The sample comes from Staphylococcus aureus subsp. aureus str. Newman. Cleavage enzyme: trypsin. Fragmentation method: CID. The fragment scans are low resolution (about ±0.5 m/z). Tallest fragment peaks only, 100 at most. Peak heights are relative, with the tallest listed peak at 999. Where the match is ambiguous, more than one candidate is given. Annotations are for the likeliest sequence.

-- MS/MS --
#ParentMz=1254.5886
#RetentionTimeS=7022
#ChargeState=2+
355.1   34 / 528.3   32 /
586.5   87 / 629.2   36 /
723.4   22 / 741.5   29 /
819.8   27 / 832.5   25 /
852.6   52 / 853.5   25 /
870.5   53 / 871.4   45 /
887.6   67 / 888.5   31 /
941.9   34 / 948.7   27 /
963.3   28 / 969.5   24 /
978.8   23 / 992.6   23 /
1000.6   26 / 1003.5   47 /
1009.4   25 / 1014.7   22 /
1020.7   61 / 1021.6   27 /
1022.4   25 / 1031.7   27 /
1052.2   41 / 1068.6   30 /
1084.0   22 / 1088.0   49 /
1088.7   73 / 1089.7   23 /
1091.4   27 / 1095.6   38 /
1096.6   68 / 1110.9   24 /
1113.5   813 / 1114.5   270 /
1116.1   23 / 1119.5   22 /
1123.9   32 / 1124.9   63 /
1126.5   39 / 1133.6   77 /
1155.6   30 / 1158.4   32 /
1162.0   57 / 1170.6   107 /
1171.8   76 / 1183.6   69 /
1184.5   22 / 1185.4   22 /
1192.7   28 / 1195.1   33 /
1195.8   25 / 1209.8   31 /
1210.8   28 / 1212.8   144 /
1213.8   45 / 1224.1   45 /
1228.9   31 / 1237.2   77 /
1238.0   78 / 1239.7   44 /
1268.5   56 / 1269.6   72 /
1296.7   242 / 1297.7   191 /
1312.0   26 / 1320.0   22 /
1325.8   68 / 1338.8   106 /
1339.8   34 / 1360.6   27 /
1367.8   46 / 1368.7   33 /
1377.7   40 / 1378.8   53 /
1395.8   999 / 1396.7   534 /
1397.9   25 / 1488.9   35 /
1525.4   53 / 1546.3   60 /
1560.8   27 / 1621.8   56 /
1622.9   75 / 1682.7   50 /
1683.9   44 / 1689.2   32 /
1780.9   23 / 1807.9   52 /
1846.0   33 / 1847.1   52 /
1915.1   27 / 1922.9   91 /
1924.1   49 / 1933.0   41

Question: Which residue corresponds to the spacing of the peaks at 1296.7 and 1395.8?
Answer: The gap amounts to 99.1; the matching residue is valine (V) at residue mass 99.1.

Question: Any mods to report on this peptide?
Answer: Yes - carbamidomethylation on H7.

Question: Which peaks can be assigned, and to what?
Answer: 586.5 y5, 887.6 y7 +WD, 1113.5 y9 +PE, 1212.8 y10 +V, 1325.8 y11 +I, 1488.9 y12 +Y, 1846.0 y14 +YH[+57.0215], 1020.7 b7, 1183.6 b8 +Y, 1296.7 b9 +I, 1395.8 b10 +V, 1621.8 b12 +PE, 1807.9 b13 +W, 1922.9 b14 +D, 870.5 y7-NH3, 1095.6 y9-H2O, 1096.6 y9-NH3, 1003.5 b7-NH3, 1377.7 b10-H2O, 1378.8 b10-NH3, 992.6 a7, 1155.6 a8, 1367.8 a10, 888.5 y7 M+1, 1021.6 b7 M+1, 1114.5 y9 M+1, 1184.5 b8 M+1, 1213.8 y10 M+1, 1297.7 b9 M+1, 1396.7 b10 M+1, 1924.1 b14 M+1

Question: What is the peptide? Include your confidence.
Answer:
1. WFNTNYH[+57.0215]YIVPEWDNVEPK, good